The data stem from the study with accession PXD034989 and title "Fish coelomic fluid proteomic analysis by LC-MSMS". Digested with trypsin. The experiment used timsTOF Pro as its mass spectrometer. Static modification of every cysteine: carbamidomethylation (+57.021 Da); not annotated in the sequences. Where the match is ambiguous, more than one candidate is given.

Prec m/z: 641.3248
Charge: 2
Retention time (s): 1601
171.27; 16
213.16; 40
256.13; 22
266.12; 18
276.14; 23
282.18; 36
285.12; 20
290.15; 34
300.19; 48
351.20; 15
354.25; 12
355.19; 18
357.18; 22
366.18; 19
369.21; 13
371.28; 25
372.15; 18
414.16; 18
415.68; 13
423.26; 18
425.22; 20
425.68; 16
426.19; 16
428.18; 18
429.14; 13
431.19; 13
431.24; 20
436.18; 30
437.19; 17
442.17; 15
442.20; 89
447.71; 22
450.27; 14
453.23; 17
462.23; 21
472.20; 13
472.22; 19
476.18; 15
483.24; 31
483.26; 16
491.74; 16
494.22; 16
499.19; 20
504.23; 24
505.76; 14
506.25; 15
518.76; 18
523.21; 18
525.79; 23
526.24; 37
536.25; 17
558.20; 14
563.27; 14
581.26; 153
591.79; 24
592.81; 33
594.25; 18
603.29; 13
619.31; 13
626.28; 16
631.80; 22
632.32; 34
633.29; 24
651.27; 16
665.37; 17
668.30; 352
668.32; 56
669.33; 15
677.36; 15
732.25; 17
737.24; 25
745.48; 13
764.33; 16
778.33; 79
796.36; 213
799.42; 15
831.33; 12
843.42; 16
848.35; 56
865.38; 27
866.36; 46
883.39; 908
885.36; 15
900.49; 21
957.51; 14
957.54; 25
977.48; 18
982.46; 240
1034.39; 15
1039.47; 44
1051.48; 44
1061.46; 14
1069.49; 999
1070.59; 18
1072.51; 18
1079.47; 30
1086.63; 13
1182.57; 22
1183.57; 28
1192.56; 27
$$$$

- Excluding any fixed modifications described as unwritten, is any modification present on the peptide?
  No, nothing to report.

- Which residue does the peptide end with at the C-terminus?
  Arginine, symbol R.

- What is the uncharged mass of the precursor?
  Result 1280.635 Da; calc: (m/z − 1.00728) × 2.

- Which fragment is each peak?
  {"b2": 213.16, "b3-H2O": 282.18, "y2": 290.15, "b3": 300.19, "y3-NH3": 436.18, "y7++": 442.20, "y8++": 491.74, "y9-H2O++": 526.24, "y4": 581.26, "y10++": 591.79, "precursor-H2O++": 632.32, "y5-NH3": 651.27, "y5": 668.30, "y6": 796.36, "y7-H2O": 865.38, "y7-NH3": 866.36, "y7": 883.39, "y8": 982.46, "y9-H2O": 1051.48, "y9": 1069.49, "y10": 1182.57, "y10 isotope": 1183.57}

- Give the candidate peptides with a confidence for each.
  VLSVSQSQYDR
Estimated probability: 0.99

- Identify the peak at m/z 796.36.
  m/z 796.36: y6, the last 6 residues (QSQYDR), charge 1+.